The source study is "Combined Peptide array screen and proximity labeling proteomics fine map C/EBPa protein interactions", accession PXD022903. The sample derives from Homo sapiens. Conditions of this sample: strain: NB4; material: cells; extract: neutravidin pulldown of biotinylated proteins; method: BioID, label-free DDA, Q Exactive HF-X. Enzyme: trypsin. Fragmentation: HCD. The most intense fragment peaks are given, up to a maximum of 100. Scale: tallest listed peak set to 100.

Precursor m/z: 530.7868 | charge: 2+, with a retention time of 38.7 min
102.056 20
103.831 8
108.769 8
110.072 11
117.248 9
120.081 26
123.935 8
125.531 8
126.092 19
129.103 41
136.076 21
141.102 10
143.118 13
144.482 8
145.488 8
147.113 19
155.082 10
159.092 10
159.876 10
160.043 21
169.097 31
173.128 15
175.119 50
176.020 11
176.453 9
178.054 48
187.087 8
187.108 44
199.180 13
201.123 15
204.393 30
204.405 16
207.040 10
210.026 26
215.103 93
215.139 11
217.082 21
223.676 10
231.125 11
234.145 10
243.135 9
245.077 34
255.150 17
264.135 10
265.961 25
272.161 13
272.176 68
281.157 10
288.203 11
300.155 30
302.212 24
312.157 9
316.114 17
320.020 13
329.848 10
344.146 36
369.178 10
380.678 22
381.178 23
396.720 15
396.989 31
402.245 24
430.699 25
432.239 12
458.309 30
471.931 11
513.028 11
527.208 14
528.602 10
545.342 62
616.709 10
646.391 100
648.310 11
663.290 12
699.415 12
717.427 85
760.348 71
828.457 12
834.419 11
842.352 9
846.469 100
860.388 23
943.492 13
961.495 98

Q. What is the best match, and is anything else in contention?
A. VDEATSGLIR (confidence 99%)

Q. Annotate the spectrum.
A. 175.12 y1 | 288.20 y2 | 458.31 y4 | 545.34 y5 | 646.39 y6 | 717.43 y7 | 846.47 y8 | 961.50 y9 | 215.10 b2 | 344.15 b3 | 699.42 y7-18 | 828.46 y8-18 | 943.49 y9-18 | 187.11 a2 | 316.11 int DEA | 102.06 E immonium

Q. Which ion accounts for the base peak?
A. m/z 846.469 is due to y8, that is, the last 8 residues (EATSGLIR), charge 1+.

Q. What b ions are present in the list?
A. b2 and b3.

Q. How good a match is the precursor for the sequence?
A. The m/z calculates to 530.7853, so the error is +2.8 ppm.